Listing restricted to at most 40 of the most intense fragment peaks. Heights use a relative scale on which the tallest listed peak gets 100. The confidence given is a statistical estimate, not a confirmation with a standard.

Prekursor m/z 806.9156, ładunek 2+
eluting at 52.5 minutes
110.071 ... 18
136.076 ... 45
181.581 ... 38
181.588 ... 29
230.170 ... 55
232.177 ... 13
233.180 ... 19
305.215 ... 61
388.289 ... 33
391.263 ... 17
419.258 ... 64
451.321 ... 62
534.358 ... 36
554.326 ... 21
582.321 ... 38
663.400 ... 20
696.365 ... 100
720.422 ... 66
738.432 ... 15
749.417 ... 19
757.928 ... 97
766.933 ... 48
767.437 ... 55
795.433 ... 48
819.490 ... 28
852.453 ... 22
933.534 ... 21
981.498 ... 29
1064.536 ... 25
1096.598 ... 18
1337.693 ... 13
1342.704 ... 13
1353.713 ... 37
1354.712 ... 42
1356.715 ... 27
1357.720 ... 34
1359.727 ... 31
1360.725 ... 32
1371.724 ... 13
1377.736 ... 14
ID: [TMTpro]-NYNVGET[Phospho]K[TMTpro]
Certainty: near certain, 99%
Mods: a TMTpro tag on the N-terminus, phosphorylation on T7 and a TMTpro tag on K8
Molecular formula: C55[13C]14H112N13[15N]4O24P
Intensity explained: 62%
Source protein: Histone-lysine N-methyltransferase SET7 (PF3D7_1115200, Q8IIL1)
Location: 159-166
Stretches of unproven order: none
Fragment matches: 451.321: y(1)+, 419.258: b(1)+, 582.321: b(2)+, 696.365: b(3)+, 795.433: b(4)+, 852.453: b(5)+, 981.498: b(6)+, 534.358: y(2)-H3PO4+, 663.400: y(3)-H3PO4+, 720.422: y(4)-H3PO4+, 819.490: y(5)-H3PO4+, 933.534: y(6)-H3PO4+, 1096.598: y(7)-H3PO4+, 1064.536: b(7)-H3PO4+, 391.263: a(1)+, 554.326: a(2)+, 767.437: a(4)+, 757.928: parent-H3PO4++, 136.076: Imm-Y, 305.215: cleaved tag

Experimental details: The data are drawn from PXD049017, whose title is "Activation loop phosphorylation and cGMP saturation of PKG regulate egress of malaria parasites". The sample was taken from Plasmodium falciparum 3D7. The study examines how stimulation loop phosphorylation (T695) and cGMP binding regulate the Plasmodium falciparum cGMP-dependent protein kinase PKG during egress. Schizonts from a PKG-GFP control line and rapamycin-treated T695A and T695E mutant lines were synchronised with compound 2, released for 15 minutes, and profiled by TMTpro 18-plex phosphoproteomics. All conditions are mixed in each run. Sample conditions: strain: 3D7; material: schizonts; treatment: compound 2 for 2 h then washout for 15 min; extract: phosphopeptides (SMOAC TiO2 and Fe-NTA), high pH reversed-phase fraction; tmt mix: PKG-GFP control, pkg T695A and pkg T695E lines (rapamycin treated), 3 biological x 2 technical replicates; fraction: 4. Cleaved with trypsin. MS/MS on Orbitrap Eclipse, fragmentation by HCD.